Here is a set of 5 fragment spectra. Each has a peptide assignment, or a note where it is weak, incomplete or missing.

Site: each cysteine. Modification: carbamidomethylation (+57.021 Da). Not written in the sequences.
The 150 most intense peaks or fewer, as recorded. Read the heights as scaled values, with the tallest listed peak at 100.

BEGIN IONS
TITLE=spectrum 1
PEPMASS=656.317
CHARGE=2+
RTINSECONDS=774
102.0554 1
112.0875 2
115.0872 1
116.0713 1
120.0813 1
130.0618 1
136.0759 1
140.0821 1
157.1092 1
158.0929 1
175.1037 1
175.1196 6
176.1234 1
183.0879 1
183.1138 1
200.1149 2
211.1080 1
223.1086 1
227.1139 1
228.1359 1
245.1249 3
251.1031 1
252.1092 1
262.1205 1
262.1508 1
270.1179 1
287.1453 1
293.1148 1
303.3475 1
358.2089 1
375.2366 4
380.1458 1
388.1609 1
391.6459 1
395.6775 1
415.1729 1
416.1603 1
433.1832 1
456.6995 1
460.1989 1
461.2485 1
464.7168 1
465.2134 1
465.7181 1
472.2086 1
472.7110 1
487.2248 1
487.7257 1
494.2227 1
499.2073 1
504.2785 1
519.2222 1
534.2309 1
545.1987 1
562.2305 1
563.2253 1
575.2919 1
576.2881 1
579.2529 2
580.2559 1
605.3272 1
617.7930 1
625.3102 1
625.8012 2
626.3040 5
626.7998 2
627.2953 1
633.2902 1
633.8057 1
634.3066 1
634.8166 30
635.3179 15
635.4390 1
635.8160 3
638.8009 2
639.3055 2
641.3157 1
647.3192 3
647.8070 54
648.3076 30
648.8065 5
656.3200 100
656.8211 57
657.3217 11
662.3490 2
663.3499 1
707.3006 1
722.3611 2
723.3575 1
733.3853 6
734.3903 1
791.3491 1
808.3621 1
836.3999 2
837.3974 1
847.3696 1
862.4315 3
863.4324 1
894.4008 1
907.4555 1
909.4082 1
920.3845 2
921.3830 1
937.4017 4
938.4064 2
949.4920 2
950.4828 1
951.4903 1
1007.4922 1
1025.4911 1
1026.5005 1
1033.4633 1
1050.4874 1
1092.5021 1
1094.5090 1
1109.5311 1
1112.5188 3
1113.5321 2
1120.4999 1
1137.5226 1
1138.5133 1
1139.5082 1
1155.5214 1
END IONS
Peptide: [Carbamyl]-RSYEAGTEISR
How sure: probable
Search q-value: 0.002
Ion assignments: imm. E (102.06); imm. R-NH3 (112.09); imm. Y (136.08); y1-H2O (157.11); y1-NH3 (158.09); y1 (175.12); y1 M+1 (176.12); b1 (200.11); internal-SY-CO (223.11); y2-NH3 (245.12); internal-SY (251.10); y2 (262.15); b2-NH3 (270.12); b2 (287.15); internal-YE (293.11); y3-NH3 (358.21); y3 (375.24); internal-SYE (380.15); b7-H2O^2 (395.68); b3-NH3 (433.18); b8-H2O^2 (460.20); y4 (504.28); b4-NH3 (562.23); b4 (579.25); b4 M+1 (580.26); y5 (605.33); prec-H2O^2 (647.32); prec-NH3^2 (647.81); prec-NH3^2 M+1 (648.31); prec-NH3^2 M+2 (648.81); prec^2 (656.32); prec^2 M+1 (656.82); prec^2 M+2 (657.32); y6 (662.35); y6 M+1 (663.35); y7 (733.39); y7 M+1 (734.39); b7 (808.36); y8 (862.43); y8 M+1 (863.43); a8 (909.41); b8-NH3 (920.38); b8-NH3 M+1 (921.38); b8 (937.40); b8 M+1 (938.41); y9 (1025.49); y9 M+1 (1026.50); b9-NH3 (1033.46); b9 (1050.49); y10-H2O (1094.51); a10 (1109.53); y10 (1112.52); b10-NH3 (1120.50); b10 (1137.52)

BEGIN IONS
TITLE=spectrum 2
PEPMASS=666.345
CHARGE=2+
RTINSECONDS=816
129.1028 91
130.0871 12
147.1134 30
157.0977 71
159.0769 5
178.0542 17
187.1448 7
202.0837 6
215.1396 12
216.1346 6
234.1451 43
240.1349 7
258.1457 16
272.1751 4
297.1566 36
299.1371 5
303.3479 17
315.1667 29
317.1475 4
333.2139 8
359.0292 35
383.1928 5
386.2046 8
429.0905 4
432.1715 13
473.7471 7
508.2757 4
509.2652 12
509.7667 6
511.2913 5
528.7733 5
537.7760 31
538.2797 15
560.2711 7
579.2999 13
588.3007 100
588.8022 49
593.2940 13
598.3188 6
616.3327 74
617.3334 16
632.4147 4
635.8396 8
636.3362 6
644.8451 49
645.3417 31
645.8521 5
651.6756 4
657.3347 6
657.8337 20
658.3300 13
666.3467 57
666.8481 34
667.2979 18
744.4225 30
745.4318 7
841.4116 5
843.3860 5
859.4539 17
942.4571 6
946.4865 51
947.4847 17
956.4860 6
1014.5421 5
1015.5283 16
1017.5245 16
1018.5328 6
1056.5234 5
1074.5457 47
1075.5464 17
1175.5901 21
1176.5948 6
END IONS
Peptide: [Carbamyl]-LTGASDKPGEVSK
How sure: probable
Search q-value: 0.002
Ion assignments: a1 (129.10); y1-NH3 (130.09); y1 (147.11); b1 (157.10); internal-TG (159.08); y2-H2O (216.13); y2 (234.15); b2-H2O (240.13); b2 (258.15); b3-H2O (297.16); b3 (315.17); internal-TGAS (317.15); y3 (333.21); internal-PGEV (383.19); b4 (386.20); y9^2 (473.75); y10^2 (509.27); y10^2 M+1 (509.77); y11-H2O^2 (528.77); y11^2 (537.78); y11^2 M+1 (538.28); y12-H2O^2 (579.30); y12^2 (588.30); y12^2 M+1 (588.80); b12^2 (593.29); y6-H2O (598.32); y6 (616.33); y6 M+1 (617.33); prec-H2O^2 (657.33); prec-NH3^2 (657.83); prec-NH3^2 M+1 (658.33); prec^2 (666.35); prec^2 M+1 (666.85); y7 (744.42); y7 M+1 (745.43); y8 (859.45); y9 (946.49); y9 M+1 (947.48); y10 (1017.52); y10 M+1 (1018.53); y11 (1074.55); y11 M+1 (1075.55); y12 (1175.59); y12 M+1 (1176.59)

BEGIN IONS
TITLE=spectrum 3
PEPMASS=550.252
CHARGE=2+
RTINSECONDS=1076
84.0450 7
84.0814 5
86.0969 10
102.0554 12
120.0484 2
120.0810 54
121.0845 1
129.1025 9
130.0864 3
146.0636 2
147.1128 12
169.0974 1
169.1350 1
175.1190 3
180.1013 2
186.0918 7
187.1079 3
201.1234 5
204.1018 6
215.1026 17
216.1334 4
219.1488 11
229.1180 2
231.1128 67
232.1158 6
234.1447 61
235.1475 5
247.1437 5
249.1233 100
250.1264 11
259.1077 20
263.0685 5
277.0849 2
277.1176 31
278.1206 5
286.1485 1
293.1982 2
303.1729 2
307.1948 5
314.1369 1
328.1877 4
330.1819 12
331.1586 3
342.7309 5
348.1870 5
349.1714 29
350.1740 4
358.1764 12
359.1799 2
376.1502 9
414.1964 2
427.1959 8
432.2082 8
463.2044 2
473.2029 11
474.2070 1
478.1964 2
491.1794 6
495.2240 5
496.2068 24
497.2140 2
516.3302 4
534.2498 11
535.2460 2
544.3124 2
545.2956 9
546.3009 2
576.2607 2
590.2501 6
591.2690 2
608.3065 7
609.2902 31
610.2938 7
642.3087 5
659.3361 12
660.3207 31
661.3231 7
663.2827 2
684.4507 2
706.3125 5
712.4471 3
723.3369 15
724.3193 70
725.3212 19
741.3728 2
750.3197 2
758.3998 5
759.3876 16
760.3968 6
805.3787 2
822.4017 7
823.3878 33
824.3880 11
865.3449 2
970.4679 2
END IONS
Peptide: EFVDLM[Oxidation]N[Deamidated]SK
How sure: secure
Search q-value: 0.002
Ion assignments: imm. E-H2O (84.05); imm. K-NH3 (84.08); imm. L/I (86.10); a1 (102.06); imm. F (120.08); imm. F M+1 (121.08); y1-H2O (129.10); y1-NH3 (130.09); y1 (147.11); internal-VD-CO (187.11); internal-DL-CO (201.12); internal-VD (215.10); y2-H2O (216.13); internal-FV-CO (219.15); internal-DL (229.12); y2 (234.14); y2 M+1 (235.15); internal-FV (247.14); a2 (249.12); a2 M+1 (250.13); b2-H2O (259.11); internal-M[Oxidation]N[Deamidated] (263.07); b2 (277.12); b2 M+1 (278.12); internal-VDL (328.19); y3-H2O (331.16); y3 (349.17); y3 M+1 (350.17); b3-H2O (358.18); b3-H2O M+1 (359.18); y4-CH4SO (432.21); b4-H2O (473.20); b4-H2O M+1 (474.21); y4-H2O (478.20); internal-DLM[Oxidation]N[Deamidated] (491.18); y4 (496.21); y4 M+1 (497.21); y5-CH4SO (545.30); y5-CH4SO M+1 (546.30); y5 (609.29); y5 M+1 (610.29); y6-CH4SO (660.32); y6-CH4SO M+1 (661.32); y6-H2O (706.31); y6 (724.32); y6 M+1 (725.32); y7-CH4SO (759.39); y7-CH4SO M+1 (760.40); y7-H2O (805.38); y7 (823.39); y7 M+1 (824.39)

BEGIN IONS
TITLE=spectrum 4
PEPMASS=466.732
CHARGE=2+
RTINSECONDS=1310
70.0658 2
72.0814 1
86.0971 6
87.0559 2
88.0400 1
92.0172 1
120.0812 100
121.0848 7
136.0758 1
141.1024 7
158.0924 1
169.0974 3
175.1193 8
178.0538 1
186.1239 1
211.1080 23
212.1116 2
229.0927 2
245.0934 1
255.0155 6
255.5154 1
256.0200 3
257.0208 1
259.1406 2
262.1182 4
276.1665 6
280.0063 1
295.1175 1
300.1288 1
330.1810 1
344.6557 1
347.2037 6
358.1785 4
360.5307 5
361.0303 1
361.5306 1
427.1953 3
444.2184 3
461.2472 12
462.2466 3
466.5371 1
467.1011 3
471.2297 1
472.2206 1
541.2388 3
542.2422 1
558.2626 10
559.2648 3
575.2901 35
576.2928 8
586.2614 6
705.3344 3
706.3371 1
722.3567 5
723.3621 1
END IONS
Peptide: IN[Ammonia-loss]FNNATR
How sure: favoured
Ion assignments: imm. L/I (86.10); imm. N (87.06); imm. F (120.08); imm. F M+1 (121.08); y1-NH3 (158.09); y1 (175.12); b2 (211.11); b2 M+1 (212.11); internal-NN (229.09); internal-N[Ammonia-loss]F (245.09); y2-NH3 (259.14); internal-FN (262.12); y2 (276.17); internal-NNA (300.13); a3 (330.18); y3 (347.20); b3 (358.18); y4-NH3 (444.22); y4 (461.25); y4 M+1 (462.25); b4 (472.22); y5-NH3 (558.26); y5-NH3 M+1 (559.26); y5 (575.29); y5 M+1 (576.29); b5 (586.26); y6-NH3 (705.33); y6-NH3 M+1 (706.34); y6 (722.36); y6 M+1 (723.36)

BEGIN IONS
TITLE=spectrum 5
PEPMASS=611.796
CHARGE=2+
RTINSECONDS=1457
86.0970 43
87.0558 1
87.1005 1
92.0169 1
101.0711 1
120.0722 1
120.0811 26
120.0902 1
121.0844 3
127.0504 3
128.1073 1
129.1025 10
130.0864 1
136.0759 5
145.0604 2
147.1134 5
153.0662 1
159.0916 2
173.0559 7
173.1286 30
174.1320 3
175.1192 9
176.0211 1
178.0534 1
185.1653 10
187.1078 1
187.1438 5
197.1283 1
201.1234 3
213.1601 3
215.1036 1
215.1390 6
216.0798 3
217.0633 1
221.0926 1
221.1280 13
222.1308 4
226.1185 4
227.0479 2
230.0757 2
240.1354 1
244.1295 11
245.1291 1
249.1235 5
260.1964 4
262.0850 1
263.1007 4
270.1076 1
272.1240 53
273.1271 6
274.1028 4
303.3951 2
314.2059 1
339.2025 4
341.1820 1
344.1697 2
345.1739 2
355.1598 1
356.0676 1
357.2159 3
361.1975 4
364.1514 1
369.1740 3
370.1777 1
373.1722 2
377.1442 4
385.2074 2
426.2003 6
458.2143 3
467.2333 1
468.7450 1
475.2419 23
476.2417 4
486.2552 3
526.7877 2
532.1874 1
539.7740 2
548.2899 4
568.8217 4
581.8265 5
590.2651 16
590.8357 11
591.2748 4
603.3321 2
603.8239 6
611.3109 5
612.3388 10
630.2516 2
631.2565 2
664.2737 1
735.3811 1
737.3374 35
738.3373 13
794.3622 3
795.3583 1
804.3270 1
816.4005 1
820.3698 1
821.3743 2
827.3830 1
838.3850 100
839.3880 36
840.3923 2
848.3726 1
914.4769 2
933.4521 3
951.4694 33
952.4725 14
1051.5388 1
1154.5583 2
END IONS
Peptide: GDVITFDNWR
How sure: secure
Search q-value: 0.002
Peptide ends: one end was not made by the enzyme
Ion assignments: imm. L/I (86.10); imm. N (87.06); imm. L/I M+1 (87.10); imm. F (120.08); imm. F M+1 (121.08); a2 (145.06); imm. W (159.09); b2 (173.06); y1 (175.12); internal-VI-CO (185.17); internal-DV-CO (187.11); internal-IT-CO (187.14); internal-IT-H2O (197.13); internal-VI (213.16); internal-DV (215.10); internal-IT (215.14); internal-TF-CO (221.13); internal-TF-CO M+1 (222.13); internal-DN (230.08); a3 (244.13); internal-TF (249.12); internal-FD (263.10); b3 (272.12); b3 M+1 (273.13); internal-VIT (314.21); y2-NH3 (344.17); a4 (357.22); y2 (361.20); internal-TFD (364.15); y5^2 (369.17); internal-FDN (377.14); b4 (385.21); y3-NH3 (458.21); y7-H2O^2 (467.23); y3 (475.24); y3 M+1 (476.24); b5 (486.26); y4 (590.27); y5 (737.34); y5 M+1 (738.34); y6-H2O (820.37); y6 (838.39); y6 M+1 (839.39); y6 M+2 (840.39); y7-H2O (933.45); y7 (951.47); y7 M+1 (952.47)

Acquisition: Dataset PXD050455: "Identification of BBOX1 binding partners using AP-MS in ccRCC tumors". Sample origin: Homo sapiens. The study tests whether BBOX1, a carnitine-synthesis hydroxylase that is underexpressed in clear cell renal cell carcinoma, acts as a tumor suppressor. HA-tag immunoprecipitation followed by mass spectrometry was run on xenograft tumors grown from ccRCC cells with or without BBOX1 expression, to find BBOX1 binding partners. Conditions of this sample: material: cell-derived xenograft tumor; extract: HA-agarose immunoprecipitate, tryptic digest. Cleavage enzyme: trypsin. Instrument: Q Exactive HF, HCD.